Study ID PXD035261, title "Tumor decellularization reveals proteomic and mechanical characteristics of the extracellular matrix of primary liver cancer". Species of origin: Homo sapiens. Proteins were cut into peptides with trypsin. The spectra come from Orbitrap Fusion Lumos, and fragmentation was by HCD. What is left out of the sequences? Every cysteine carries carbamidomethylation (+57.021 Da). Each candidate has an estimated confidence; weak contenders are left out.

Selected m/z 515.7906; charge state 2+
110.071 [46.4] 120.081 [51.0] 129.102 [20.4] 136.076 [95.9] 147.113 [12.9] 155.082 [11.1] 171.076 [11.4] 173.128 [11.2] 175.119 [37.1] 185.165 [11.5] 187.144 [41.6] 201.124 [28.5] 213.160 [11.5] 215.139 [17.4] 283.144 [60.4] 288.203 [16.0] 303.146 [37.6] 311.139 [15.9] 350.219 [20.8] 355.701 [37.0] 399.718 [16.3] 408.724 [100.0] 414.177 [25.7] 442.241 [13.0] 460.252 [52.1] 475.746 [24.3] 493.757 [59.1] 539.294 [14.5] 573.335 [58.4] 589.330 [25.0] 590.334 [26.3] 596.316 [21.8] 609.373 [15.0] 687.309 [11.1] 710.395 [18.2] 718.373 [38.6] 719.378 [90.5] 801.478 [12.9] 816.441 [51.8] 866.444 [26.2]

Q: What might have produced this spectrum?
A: TLPGTLCLR
Posterior probability: 0.98
Alternatives: none

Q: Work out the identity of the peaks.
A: 175.119 y1 | 187.144 a2 | 215.139 b2 | 288.203 y2 | 399.718 y7-H2O²⁺ | 408.724 y7²⁺ | 816.441 y7